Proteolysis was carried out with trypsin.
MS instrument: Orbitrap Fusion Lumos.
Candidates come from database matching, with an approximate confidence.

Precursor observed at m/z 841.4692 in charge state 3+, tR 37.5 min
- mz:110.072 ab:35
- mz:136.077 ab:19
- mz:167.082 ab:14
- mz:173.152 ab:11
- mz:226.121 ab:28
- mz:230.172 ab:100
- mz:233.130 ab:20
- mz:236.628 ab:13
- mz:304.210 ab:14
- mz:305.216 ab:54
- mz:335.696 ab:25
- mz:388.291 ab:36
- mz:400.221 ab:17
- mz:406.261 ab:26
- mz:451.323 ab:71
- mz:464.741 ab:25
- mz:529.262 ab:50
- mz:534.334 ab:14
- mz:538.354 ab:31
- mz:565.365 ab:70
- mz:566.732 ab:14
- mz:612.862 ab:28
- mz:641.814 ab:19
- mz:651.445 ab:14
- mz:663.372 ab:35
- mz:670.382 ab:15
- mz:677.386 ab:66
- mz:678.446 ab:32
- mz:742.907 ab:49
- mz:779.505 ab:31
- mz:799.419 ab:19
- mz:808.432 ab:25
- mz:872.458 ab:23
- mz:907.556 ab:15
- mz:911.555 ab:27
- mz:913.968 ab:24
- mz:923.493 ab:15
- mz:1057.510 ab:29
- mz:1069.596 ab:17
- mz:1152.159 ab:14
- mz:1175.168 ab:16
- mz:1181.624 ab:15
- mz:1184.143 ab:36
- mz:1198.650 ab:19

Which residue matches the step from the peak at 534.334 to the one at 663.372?
The spacing of 129.038 matches glutamate (E), whose residue mass is 129.043.

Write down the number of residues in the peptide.
Length: 13 residues.

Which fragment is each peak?
451.323 (y1), 565.365 (y2), 678.446 (y3), 779.505 (y4), 907.556 (y5), 406.261 (b1), 534.334 (b2), 663.372 (b3), 612.862 (b5^2), 677.386 (b6^2), 742.907 (b7^2), 808.432 (b8^2), 872.458 (b9^2), 799.419 (b8-H2O^2), 913.968 (b10-H2O^2), 305.216 (tag ion)

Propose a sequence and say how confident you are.
[+304.2071]-TQEK[+304.2071]EEMMQTLNK[+304.2071]
Confidence: 0.99
Other contenders: -